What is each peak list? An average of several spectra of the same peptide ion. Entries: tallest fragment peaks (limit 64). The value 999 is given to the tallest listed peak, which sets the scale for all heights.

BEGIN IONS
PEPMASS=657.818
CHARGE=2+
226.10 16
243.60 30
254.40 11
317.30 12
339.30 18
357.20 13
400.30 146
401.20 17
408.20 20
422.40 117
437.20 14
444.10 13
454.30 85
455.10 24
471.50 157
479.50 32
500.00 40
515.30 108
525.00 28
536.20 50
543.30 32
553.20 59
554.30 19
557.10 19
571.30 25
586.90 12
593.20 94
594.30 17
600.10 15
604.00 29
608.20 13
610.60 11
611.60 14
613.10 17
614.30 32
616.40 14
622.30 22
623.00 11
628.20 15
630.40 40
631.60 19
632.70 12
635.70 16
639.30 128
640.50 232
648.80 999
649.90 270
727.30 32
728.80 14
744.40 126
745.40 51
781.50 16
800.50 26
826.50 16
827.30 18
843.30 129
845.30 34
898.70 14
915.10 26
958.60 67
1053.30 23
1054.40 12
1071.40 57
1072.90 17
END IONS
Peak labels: y3 = 400.30, y4 = 515.30, y5 = 630.40, y6 = 744.40, y7 = 843.30, y7++ = 422.40, y8 = 958.60, y10++ = 593.20, b5 = 571.30, b7 = 800.50, y6-NH3 = 727.30, b4-H2O = 454.30, b5-H2O = 553.20, a5 = 543.30, p-H2O++ = 648.80, y3 iso1 = 401.20, y5 iso1 = 631.60, y6 iso1 = 745.40
Peptide: ENLDVNDDRPK
Confidence in the match: 99%
Molecular formula: C53H87N17O22; Monoisotopic mass: 1313.6212 Da; Protein match: Oxysterol-binding protein homolog C2F12.05c (SPBC2F12.05c, O14340); Location: 925-935; Residues the ladder does not order: N2-L3, R9-K11

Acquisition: Organism of origin: Schizosaccharomyces pombe. How were the ions fragmented? By CID. Low-resolution MS/MS; allow 0.5 m/z on fragment masses.